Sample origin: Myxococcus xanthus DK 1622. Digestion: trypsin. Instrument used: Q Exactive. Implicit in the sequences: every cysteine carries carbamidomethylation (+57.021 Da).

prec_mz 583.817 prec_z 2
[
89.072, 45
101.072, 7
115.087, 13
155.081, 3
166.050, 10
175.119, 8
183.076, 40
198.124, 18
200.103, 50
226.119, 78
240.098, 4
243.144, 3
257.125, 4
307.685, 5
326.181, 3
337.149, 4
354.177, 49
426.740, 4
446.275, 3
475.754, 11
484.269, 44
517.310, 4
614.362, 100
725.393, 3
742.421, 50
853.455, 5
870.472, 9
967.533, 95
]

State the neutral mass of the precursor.
M = (m/z − 1.00728) × 2 = 1165.619 Da.

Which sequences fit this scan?
AQPQQPAATVR (prob. 99%)

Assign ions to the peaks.
immonium Q (101.072), y1 (175.119), b2-17 (183.076), int. QP-28 (198.124), b2 (200.103), int. QP (226.119), int. QQ (257.125), y6^2 (307.685), int. QPQ (354.177), y8-18^2 (426.740), y4 (446.275), y9-17^2 (475.754), y9^2 (484.269), y5 (517.310), y6 (614.362), y7-17 (725.393), y7 (742.421), y8-17 (853.455), y8 (870.472), y9 (967.533)